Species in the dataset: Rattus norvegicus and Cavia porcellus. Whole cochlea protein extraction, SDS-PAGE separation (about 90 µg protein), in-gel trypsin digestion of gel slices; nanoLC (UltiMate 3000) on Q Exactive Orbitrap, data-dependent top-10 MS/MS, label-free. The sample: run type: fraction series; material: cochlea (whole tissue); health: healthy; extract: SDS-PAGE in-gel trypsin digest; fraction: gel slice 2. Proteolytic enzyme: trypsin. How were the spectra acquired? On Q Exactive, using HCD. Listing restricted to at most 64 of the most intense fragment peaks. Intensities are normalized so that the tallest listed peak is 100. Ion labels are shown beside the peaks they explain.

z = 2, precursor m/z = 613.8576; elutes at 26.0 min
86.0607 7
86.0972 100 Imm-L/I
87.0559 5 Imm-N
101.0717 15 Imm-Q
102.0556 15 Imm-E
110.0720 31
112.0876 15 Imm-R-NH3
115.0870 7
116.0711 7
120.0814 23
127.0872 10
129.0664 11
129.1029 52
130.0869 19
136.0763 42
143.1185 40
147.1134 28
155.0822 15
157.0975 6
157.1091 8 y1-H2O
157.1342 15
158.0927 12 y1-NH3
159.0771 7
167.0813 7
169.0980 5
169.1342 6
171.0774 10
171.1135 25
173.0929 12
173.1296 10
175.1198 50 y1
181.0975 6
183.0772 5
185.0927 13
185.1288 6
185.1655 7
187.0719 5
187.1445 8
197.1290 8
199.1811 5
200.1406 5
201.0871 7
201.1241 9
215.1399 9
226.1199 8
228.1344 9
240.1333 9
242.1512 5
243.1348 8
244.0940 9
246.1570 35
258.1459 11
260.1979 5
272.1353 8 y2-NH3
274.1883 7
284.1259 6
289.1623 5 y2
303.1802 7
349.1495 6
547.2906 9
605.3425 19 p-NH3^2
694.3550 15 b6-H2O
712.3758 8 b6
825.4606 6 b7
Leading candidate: RQEALNLINR
P(correct): 0.90
Alternatives: -
Elemental formula: C51H91N19O16 | Precursor error: +9.4 ppm | Matched intensity: 31% | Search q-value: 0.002 | Protein's organism: Cavia porcellus | Precursor neutral mass: 1225.701 Da